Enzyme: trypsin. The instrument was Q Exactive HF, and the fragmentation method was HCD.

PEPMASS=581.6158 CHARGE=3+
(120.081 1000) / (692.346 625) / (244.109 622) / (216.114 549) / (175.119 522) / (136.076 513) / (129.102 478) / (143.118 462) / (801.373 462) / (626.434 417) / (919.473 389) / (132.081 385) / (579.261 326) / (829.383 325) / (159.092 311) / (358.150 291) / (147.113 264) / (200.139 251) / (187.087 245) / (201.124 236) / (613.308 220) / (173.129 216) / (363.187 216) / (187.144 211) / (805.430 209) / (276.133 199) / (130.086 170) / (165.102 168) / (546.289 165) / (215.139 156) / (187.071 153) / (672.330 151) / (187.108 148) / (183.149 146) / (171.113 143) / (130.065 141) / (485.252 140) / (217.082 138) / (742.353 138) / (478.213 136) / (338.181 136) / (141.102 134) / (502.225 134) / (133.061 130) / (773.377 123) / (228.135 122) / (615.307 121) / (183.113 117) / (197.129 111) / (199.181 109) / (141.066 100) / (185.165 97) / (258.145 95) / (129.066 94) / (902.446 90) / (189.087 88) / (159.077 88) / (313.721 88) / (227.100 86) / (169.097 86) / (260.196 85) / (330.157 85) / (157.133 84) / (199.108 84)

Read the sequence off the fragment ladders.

Precursor neutral mass is 1741.826 Da (m/z 581.6158, charge state 3+).

y-ion ladder, read starting at the C-terminus, from H2O plus a proton (19.018):
y1 175.119: +156.101 = R
y2 338.181: +163.062 = Y
y3 485.252: +147.071 = F
y4 613.308: +128.056 = Q
y5 742.353: +129.045 = E
y6 829.383: +87.030 = S
MH+ - last y ion: 913.45 = a gap of unknown composition

b fragments, read from the N-terminus, starting with one proton (1.007):
b(n) 502.225: +501.218 = a gap of unknown composition
b(n) 615.307: +113.082 = L/I
b(n) 672.330: +57.023 = G
b(n) 801.373: +129.043 = E

From b 801.373, y 829.383 and the neutral mass: 113.08 = L/I

Result: (501.218 Da)LGELSEQFYR, incomplete where a mass is shown. Each L may be isoleucine.

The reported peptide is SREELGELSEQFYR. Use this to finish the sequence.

Gap 501.218 -> SREE (501.218)
Whole peptide: calculated 1741.827 Da, measured 1741.826.

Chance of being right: 99%
Annotated peaks: 120.081 is F immonium, 136.076 is Y immonium, 175.119 is y1, 338.181 is y2, 485.252 is y3, 502.225 is b4, 613.308 is y4, 615.307 is b5, 672.330 is b6, 742.353 is y5, 773.377 is a7, 801.373 is b7, 829.383 is y6